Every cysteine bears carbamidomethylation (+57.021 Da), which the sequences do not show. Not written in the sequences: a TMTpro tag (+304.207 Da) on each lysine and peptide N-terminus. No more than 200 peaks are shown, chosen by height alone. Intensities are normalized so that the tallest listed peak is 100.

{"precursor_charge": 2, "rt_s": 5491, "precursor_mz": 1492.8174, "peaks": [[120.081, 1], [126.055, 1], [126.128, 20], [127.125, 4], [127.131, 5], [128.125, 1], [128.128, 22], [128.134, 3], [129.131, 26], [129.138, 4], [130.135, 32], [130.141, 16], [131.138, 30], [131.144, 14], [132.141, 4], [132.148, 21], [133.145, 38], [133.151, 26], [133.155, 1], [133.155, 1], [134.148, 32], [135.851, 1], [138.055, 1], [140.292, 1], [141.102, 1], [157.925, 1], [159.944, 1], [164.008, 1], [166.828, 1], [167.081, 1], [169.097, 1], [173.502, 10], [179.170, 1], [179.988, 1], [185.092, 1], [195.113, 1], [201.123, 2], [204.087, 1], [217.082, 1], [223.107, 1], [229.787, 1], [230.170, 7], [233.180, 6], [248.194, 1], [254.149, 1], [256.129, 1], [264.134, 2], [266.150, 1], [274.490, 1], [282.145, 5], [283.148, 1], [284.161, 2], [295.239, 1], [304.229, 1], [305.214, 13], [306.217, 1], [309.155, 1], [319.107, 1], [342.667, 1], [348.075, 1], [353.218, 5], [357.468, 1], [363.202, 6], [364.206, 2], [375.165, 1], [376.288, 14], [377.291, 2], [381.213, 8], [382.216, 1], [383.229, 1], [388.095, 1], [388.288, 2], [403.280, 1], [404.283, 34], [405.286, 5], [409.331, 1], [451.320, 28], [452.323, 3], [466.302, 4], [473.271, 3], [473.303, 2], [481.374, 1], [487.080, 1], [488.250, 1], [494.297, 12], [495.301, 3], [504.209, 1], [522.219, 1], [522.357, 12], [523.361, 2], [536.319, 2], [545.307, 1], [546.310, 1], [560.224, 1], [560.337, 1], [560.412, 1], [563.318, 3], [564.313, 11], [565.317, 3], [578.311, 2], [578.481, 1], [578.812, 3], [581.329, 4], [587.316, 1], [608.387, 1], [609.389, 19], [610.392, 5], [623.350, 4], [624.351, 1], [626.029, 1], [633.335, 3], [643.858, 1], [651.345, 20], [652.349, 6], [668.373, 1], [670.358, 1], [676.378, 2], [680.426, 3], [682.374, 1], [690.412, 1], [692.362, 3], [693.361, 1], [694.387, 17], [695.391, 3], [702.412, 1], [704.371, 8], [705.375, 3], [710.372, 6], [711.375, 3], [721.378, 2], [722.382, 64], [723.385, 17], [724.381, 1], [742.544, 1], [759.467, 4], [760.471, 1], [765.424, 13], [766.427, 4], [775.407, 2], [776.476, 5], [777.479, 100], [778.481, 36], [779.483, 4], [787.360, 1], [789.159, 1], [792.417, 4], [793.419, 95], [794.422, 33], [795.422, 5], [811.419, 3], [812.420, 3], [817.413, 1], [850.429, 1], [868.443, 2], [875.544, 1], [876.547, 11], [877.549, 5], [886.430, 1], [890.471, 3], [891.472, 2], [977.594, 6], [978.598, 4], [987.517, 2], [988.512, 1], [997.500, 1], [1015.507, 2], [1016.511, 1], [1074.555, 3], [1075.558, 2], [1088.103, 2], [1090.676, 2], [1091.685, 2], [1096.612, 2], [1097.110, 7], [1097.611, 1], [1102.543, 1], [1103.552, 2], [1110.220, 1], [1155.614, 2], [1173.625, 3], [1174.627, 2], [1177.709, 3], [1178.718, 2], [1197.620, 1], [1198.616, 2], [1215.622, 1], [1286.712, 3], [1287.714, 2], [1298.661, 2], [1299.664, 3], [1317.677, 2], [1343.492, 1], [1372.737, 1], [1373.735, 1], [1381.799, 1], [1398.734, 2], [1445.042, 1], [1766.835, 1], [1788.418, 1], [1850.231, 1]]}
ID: VCSAAPPSVLSETGFSLTVPASAK 99%
Modified residues: only the fixed ones; Molecular formula: C120[13C]14H220N28[15N]4O41S; Monoisotopic mass: 2983.6186 Da; Mass error: +0.6 ppm; Explained intensity: 85%; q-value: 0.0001; Observed mass: 2983.620 Da; Order not shown by the fragments: E12-T13, G14-F15
Labelled peaks: immonium F 120.081, tag reporter 126.128, tag reporter 127.125, tag reporter 127.131, tag reporter 128.125, tag reporter 128.128, tag reporter 128.134, tag reporter 129.131, tag reporter 129.138, tag reporter 130.135, tag reporter 130.141, tag reporter 131.138, tag reporter 131.144, tag reporter 132.141, tag reporter 132.148, tag reporter 133.145, tag reporter 133.151, tag reporter 133.155, tag reporter 133.155, tag reporter 134.148, int AP-28 141.102, int PS-18 167.081, int AP 169.097, int PS 185.092, int PP 195.113, int LS 201.123, int SE 217.082, int PAS 256.129, int PPS-18 264.134, int APP 266.150, int PPS 282.145, int PPS iso1 283.148, int PSV 284.161, whole tag 305.214, whole tag iso1 306.217, int CSA 319.107, a1 376.288, a1 iso1 377.291, int PPSV 381.213, int PPSV iso1 382.216, b1 404.283, b1 iso1 405.286, y1 451.320, y1 iso1 452.323, int PPSVL 494.297, int PPSVL iso1 495.301, y2 522.357, y2 iso1 523.361, a2 536.319, b2 564.313, b2 iso1 565.317, int PPSVLS 581.329, y3 609.389, y3 iso1 610.392, a3 623.350, a3 iso1 624.351, b3-18 633.335, b3 651.345, b3 iso1 652.349, y4 680.426, a4 694.387, a4 iso1 695.391, b4-18 704.371, b4-18 iso1 705.375, b4 722.382, b4 iso1 723.385, y5-18 759.467, y5-18 iso1 760.471, a5 765.424, a5 iso1 766.427, b5-18 775.407, y5 777.479, y5 iso1 778.481, y5 iso2 779.483, b5 793.419, b5 iso1 794.422, b5 iso2 795.422, y6 876.547, y6 iso1 877.549, b6 890.471, b6 iso1 891.472, y7 977.594, y7 iso1 978.598, b7 987.517, b7 iso1 988.512, b8 1074.555, b8 iso1 1075.558, y19-17^2+ 1088.103, y8 1090.676, y8 iso1 1091.685, y19^2+ 1096.612, b9-18 1155.614, b9 1173.625, b9 iso1 1174.627, y9 1177.709, y9 iso1 1178.718, b10 1286.712, b10 iso1 1287.714, b11 1373.735, y11 1381.799

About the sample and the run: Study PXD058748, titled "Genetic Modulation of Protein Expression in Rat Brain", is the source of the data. Sample from Rattus norvegicus. Sample conditions: material: whole brain. Protease used: trypsin. Instrument and fragmentation method: Orbitrap Fusion, HCD.